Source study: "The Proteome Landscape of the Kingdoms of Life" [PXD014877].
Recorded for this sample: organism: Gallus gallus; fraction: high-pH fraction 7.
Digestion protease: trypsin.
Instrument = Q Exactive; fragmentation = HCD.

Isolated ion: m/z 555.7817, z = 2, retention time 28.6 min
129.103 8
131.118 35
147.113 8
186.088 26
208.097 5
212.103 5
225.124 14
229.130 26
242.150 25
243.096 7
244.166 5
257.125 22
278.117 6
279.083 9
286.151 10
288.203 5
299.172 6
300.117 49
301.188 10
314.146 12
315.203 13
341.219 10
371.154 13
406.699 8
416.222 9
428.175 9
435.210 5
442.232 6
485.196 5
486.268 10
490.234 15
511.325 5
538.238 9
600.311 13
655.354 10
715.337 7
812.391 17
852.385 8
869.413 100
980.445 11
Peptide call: LQGPDNGQGPK - 99%
Modified residues: none
Molecular formula: C46H75N15O17
Precursor mass error: +2.1 ppm
Bonds covered: 8 of 10
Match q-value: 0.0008
Neutral mass: 1109.549 Da
Residues the ladder does not order: L1-Q2, G7-Q8
Marked peaks:
| m/z | ion |
|---|---|
| 129.103 | y1-H2O |
| 147.113 | y1 |
| 186.088 | QG internal |
| 225.124 | b2-NH3 |
| 242.150 | b2 |
| 244.166 | y2 |
| 299.172 | b3 |
| 301.188 | y3 |
| 406.699 | y8++ |
| 435.210 | y9++ |
| 486.268 | y5 |
| 490.234 | y10-H2O++ |
| 600.311 | y6 |
| 715.337 | y7 |
| 812.391 | y8 |
| 852.385 | y9-NH3 |
| 869.413 | y9 |
| 980.445 | y10-NH3 |